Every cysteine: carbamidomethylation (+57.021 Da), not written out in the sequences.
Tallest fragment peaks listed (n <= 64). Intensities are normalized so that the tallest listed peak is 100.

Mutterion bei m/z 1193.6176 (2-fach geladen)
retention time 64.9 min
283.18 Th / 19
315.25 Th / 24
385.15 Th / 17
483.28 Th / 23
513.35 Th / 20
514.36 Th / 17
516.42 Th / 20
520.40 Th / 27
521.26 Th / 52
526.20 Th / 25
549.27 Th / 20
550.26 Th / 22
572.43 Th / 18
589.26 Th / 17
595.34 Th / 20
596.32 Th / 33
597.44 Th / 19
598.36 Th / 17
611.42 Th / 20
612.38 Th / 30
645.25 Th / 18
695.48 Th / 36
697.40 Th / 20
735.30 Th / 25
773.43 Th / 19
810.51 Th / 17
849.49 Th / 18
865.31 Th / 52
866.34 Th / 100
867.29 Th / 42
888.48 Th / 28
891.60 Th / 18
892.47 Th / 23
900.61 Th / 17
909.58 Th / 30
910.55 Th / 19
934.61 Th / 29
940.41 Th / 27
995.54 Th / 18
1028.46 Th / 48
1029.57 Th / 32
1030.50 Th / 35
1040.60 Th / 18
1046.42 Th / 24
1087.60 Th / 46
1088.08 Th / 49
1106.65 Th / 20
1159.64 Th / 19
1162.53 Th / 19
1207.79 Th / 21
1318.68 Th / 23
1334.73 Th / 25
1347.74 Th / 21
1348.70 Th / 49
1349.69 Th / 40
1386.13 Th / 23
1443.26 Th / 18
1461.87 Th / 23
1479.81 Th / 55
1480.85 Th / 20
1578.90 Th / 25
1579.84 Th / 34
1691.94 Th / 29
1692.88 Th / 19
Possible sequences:
1. VDLVVVSVDLSMTPPVLEDCAK, 0.60
Observed mass: 2385.221 Da
Marked peaks: {"735.30": "y6", "1028.46": "y9", "1347.74": "y12", "1030.50": "y19++", "526.20": "b5", "1029.57": "y9 isotope"}

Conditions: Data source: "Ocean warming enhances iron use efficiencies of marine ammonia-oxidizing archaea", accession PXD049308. The sample is from Nitrosopumilus maritimus SCM1. Recorded for this sample: strain: SCM1; material: whole cells; medium: trace metal clean medium with 1 mM ammonia. Peptides were generated by digestion with trypsin. These spectra were measured on Orbitrap Fusion. The fragment scans are low resolution (about ±0.5 m/z).